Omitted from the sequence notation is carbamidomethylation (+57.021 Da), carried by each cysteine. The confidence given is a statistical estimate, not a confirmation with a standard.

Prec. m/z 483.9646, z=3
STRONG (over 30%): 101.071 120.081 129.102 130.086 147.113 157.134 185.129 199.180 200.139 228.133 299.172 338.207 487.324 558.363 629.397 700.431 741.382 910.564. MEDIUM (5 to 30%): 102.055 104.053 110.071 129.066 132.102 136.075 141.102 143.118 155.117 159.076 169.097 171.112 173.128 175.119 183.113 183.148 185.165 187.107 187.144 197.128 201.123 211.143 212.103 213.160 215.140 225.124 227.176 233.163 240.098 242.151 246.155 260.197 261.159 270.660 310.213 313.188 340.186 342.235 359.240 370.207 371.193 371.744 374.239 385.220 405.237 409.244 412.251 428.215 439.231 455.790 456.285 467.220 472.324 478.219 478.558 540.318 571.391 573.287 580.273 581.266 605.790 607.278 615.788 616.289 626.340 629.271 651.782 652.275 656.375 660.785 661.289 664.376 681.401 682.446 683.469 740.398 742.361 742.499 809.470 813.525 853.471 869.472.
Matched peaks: 175.119: y(1) +R; 246.155: y(2) +A; 359.240: y(3) +I; 472.324: y(4) +I; 571.391: y(5) +V; 700.431: y(6) +E; 813.525: y(7) +L; 910.564: y(8) +P; 455.790: y(8)++; 228.133: b(2) +NI; 299.172: b(3) +A; 412.251: b(4) +L; 540.318: b(5) +Q; 200.139: a(2); 101.071: immonium Q; 102.055: immonium E
First choice: NIALQPLEVIIAR [99%]
Mods: none
Elemental formula: C66H116N18O18
Mass error: +0.3 ppm
Matched intensity: 21%
Bonds covered: 11 of 12
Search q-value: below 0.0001
Order not fixed by the main ion series: N1-I2

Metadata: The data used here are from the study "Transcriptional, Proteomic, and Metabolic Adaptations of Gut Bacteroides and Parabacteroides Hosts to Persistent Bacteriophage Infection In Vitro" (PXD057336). The digestion used trypsin. Peptides were fragmented with HCD and the spectra were recorded on Orbitrap Exploris 480.